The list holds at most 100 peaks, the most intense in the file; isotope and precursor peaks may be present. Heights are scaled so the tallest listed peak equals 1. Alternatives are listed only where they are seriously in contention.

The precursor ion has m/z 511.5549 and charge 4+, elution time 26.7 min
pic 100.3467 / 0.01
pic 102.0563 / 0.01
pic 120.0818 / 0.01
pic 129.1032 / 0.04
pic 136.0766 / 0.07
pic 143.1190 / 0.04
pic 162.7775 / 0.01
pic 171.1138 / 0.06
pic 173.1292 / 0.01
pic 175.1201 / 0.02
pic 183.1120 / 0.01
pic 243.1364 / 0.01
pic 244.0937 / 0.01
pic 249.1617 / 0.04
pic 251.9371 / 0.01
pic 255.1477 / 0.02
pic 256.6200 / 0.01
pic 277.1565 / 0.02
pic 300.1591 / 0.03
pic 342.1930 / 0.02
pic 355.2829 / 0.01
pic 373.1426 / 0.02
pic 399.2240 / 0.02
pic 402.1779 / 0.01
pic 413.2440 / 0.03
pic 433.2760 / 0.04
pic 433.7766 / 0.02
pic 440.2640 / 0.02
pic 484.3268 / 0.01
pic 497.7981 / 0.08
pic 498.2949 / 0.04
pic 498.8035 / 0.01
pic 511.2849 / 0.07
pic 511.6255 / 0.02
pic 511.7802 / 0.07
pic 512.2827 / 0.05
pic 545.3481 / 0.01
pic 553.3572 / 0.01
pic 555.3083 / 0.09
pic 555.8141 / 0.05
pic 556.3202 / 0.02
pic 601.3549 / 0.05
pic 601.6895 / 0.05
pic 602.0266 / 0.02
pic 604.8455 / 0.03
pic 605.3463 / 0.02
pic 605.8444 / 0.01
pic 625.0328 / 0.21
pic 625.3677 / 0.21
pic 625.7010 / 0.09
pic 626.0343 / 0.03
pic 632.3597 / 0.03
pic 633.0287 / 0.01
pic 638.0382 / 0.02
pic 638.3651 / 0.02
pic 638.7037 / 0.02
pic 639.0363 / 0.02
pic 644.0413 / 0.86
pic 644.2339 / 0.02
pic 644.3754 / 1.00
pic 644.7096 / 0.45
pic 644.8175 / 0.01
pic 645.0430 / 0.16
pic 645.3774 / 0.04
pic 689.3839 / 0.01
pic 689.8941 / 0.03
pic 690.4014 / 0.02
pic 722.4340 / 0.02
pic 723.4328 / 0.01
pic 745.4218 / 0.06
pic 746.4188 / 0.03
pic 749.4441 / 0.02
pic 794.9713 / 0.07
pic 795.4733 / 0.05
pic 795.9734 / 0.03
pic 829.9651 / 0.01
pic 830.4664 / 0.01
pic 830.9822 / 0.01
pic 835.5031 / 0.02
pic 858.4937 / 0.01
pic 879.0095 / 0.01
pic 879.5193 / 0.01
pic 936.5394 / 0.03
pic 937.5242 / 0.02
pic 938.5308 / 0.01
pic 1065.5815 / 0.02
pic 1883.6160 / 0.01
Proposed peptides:
  LGAGRPLGLVDEVGRLPAPR (firm)
Mods: none | Chemical formula: C90H155N29O25 | Error: +7.6 ppm | Explained intensity: 78% | Bonds covered: 12 of 19 | Protein: Phenylalanine--tRNA ligase beta subunit (pheT, A0A8S0WEA0) | Species: Acididesulfobacillus acetoxydans | Neutral mass: 2042.190 Da | Order not fixed by the main ion series: G4-R5, P6-L7, V13-L16, P17-P19
Ion assignments:
ion	m/z
immonium E	102.0563
a2	143.1190
b2	171.1138
y1	175.1201
y2-NH3	255.1477
int(GAGR)	342.1930
y8(2+)	433.2760
y8(2+) isotope	433.7766
y4	440.2640
y9(2+)	497.7981
y9(2+) isotope	498.2949
y10(2+)	555.3083
y10(2+) isotope	555.8141
y10(2+) 2nd isotope	556.3202
y17(3+)	601.3549
y17(3+) isotope	601.6895
y17(3+) 2nd isotope	602.0266
y11(2+)	604.8455
y11(2+) isotope	605.3463
y11(2+) 2nd isotope	605.8444
y18(3+)	625.0328
y18(3+) isotope	625.3677
y18(3+) 2nd isotope	625.7010
y18(3+) 3rd isotope	626.0343
y19(3+)	644.0413
y19(3+) isotope	644.3754
y19(3+) 2nd isotope	644.7096
y19(3+) 3rd isotope	645.0430
y13(2+)	689.8941
y13(2+) isotope	690.4014
b8	722.4340
b8 isotope	723.4328
y7-NH3	749.4441
y15(2+)	794.9713
y15(2+) isotope	795.4733
y15(2+) 2nd isotope	795.9734

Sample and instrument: Taxonomy: Acididesulfobacillus acetoxydans. The proteins underwent trypsin digestion. Spectra from Orbitrap Exploris 480, fragmentation method HCD.